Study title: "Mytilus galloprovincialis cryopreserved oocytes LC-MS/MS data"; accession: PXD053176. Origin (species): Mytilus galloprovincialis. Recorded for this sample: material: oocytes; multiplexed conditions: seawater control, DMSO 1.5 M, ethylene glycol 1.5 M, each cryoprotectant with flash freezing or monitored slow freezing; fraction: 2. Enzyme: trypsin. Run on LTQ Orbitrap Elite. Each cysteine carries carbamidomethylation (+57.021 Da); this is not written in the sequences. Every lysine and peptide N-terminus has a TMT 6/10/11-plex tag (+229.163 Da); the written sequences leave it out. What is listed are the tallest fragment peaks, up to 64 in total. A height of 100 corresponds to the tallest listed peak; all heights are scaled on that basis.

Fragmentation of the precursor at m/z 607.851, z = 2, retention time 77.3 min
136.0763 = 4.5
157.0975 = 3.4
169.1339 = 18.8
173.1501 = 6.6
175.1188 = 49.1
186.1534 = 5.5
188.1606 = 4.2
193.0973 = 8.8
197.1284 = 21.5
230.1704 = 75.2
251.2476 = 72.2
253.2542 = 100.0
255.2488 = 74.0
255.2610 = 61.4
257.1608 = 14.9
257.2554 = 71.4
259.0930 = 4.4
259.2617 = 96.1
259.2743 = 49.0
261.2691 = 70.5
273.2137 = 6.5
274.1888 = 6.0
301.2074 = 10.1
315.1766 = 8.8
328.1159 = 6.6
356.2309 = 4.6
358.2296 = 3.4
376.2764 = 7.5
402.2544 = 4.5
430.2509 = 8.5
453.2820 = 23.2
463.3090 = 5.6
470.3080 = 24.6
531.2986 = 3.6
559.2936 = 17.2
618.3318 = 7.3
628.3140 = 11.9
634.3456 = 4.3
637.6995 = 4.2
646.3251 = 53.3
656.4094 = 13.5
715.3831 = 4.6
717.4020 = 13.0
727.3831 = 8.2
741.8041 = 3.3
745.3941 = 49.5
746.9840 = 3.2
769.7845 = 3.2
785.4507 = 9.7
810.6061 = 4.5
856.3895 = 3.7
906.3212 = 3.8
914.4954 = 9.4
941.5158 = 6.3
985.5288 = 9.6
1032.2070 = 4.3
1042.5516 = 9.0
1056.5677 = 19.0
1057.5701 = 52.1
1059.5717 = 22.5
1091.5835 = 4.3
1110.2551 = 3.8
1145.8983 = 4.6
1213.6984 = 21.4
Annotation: 175.12 is y1 | 274.19 is y2 | 470.31 is y4 | 656.41 is y6 | 785.45 is y7 | 914.50 is y8 | 301.21 is b1 | 430.25 is b2 | 559.29 is b3 | 646.33 is b4 | 745.39 is b5 | 941.52 is b7 | 257.16 is y2-17 | 356.23 is y3-17 | 453.28 is y4-17 | 628.31 is b4-18 | 727.38 is b5-18 | 273.21 is a1 | 402.25 is a2 | 531.30 is a3 | 618.33 is a4 | 717.40 is a5 | 230.17 is cleaved tag
Sequences that fit:
#1 AEESVPVVR - secure, 99%
Modified residues: only the fixed ones
Formula: C50[13C]4H92N13[15N]O17
Calculated mass: 1213.6869 Da
Matched intensity: 33%
Bonds covered: 7 of 8
Protein match: Uncharacterized protein (MGAL_10B016697, A0A8B6FPE6)
Protein positions: 336-344
Protein's organism: Mytilus galloprovincialis
Observed mass: 1213.687 Da
Residues whose order the peaks leave open: P6-V7